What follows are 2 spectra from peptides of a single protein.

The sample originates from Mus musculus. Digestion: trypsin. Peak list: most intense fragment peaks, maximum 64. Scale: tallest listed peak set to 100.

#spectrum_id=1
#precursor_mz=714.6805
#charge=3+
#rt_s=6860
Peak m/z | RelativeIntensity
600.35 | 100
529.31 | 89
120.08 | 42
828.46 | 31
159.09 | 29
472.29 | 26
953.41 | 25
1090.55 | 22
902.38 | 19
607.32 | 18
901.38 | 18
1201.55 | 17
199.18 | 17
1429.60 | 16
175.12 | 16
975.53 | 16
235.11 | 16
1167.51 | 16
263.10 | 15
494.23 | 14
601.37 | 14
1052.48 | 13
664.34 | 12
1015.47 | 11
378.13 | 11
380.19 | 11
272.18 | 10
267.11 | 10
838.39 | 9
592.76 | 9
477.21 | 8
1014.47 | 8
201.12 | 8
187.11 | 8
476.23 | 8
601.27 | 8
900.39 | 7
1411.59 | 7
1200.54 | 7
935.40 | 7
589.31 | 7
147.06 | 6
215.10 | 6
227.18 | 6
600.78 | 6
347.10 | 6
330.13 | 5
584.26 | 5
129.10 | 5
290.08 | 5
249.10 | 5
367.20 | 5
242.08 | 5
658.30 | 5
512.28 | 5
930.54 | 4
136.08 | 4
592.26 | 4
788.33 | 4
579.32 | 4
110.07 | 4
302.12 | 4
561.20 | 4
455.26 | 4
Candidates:
1. EHINLGC(pam)DVDFDIAGPSIR	high, 90%
Ions assigned: 600.35 = y6; 529.31 = y5; 120.08 = Imm-F; 828.46 = y8; 472.29 = y4; 953.41 = b8; 1090.55 = y10; 607.32 = b5; 1429.60 = b12; 175.12 = y1; 975.53 = y9; 235.11 = int DF-CO; 1167.51 = b10; 263.10 = int DF; 494.23 = b4; 1052.48 = b9; 664.34 = b6; 378.13 = int DFD; 380.19 = b3; 267.11 = b2; 838.39 = b7; 477.21 = b8²⁺; 201.12 = int SI; 187.11 = int DV-CO; 476.23 = b4-H2O; 1411.59 = b12-H2O; 935.40 = b8-H2O; 589.31 = b5-H2O; 215.10 = int DV; 347.10 = int GC(pam)D; 330.13 = int DVD; 584.26 = b10²⁺; 290.08 = int C(pam)D; 249.10 = b2-H2O; 512.28 = y5-NH3; 579.32 = a5; 110.07 = Imm-H; 455.26 = y4-NH3

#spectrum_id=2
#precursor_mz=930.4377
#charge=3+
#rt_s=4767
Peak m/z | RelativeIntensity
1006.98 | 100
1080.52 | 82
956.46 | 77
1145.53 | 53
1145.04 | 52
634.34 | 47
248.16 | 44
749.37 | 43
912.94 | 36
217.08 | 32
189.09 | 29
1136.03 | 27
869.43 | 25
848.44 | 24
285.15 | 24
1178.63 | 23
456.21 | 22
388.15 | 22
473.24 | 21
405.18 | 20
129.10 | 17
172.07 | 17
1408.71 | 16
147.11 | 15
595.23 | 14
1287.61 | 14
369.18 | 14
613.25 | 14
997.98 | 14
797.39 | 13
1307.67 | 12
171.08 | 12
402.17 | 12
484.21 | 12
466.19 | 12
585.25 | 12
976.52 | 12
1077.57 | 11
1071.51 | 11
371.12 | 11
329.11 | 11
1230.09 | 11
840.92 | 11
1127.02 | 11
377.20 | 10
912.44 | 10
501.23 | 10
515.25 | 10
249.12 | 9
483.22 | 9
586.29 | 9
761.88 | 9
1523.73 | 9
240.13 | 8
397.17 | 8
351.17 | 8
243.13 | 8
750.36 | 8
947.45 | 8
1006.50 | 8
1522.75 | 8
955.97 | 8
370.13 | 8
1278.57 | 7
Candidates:
1. SENGLEFTSSGSANTETTKVN(deam)GSLETK	very high, 99%
Ions assigned: 1006.98 = y20²⁺; 1080.52 = y21²⁺; 956.46 = y19²⁺; 1145.04 = y22²⁺; 634.34 = y6; 248.16 = y2; 749.37 = y7; 912.94 = y18²⁺; 217.08 = b2; 189.09 = a2; 1136.03 = y22-H2O²⁺; 869.43 = y17²⁺; 848.44 = y8; 285.15 = int NGL; 1178.63 = y11; 388.15 = b4; 129.10 = y1-H2O; 172.07 = int NG; 1408.71 = y13; 147.11 = y1; 613.25 = b6-NH3; 997.98 = y20-H2O²⁺; 797.39 = y15²⁺; 1307.67 = y12; 484.21 = b5-NH3; 976.52 = y9; 1077.57 = y10; 1071.51 = y21-H2O²⁺; 371.12 = b4-NH3; 1230.09 = y24²⁺; 840.92 = y16²⁺; 377.20 = y3; 501.23 = b5; 249.12 = int FT; 483.22 = b5-H2O; 761.88 = y14²⁺; 243.13 = int LE; 947.45 = y19-H2O²⁺; 1522.75 = y14; 370.13 = b4-H2O

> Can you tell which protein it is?
Non-selective voltage-gated ion channel VDAC1 (Vdac1, Q60932).

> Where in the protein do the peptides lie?
SENGLEFTSSGSANTETTKVNGSLETK (48-74), EHINLGCDVDFDIAGPSIR (134-152).

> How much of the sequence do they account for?
16% (46 of 296 residues).